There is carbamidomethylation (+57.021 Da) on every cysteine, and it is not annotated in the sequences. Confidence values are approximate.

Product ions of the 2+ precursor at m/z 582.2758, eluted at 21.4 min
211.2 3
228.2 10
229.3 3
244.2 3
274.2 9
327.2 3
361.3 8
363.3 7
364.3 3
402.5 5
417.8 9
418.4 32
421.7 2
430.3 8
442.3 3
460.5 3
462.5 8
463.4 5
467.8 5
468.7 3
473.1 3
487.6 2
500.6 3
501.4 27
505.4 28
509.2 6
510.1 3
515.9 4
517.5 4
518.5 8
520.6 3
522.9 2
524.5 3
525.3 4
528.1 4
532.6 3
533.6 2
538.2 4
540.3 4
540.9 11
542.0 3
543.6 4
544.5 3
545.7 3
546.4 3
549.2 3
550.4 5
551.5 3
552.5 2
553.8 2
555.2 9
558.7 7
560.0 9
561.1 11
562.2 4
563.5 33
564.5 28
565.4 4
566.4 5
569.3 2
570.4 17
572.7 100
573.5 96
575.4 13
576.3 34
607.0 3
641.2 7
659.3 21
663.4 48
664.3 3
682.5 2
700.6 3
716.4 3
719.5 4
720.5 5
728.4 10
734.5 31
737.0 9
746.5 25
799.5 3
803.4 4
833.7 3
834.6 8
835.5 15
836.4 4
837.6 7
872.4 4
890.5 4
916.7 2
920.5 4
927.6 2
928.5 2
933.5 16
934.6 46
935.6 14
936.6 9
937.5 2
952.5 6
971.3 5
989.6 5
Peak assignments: 274.2 = y2+ +VR | 361.3 = y3+ +S | 418.4 = y4+ +G | 505.4 = y5+ +S | 576.3 = y6+ +A | 663.4 = y7+ +S | 734.5 = y8+ +A | 920.5 = y9+ +W | 518.5 = y10++ +D | 244.2 = b3+ +GAD | 430.3 = b4+ +W | 501.4 = b5+ +A | 659.3 = b7+ +SA | 746.5 = b8+ +S | 803.4 = b9+ +G | 890.5 = b10+ +S | 989.6 = b11+ +V | 570.4 = b6-H2O+ | 728.4 = b8-H2O+ | 872.4 = b10-H2O+ | 664.3 = y7+ isotope
Potential peptides:
* GADWASASGSVR [firm, 99%]
Mods: none | Elemental formula: C48H74N16O18 | Monoisotopic mass: 1162.5367 Da | Error: +0.3 ppm | Intensity explained: 33% | Backbone bonds with an ion: 10 of 11 | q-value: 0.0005 | Neutral mass: 1162.537 Da

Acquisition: Recorded for this sample: organism: Glycine max (soybean). Proteolysis was carried out with trypsin. Instrument: LTQ Orbitrap. Fragment tolerance: 0.5 m/z.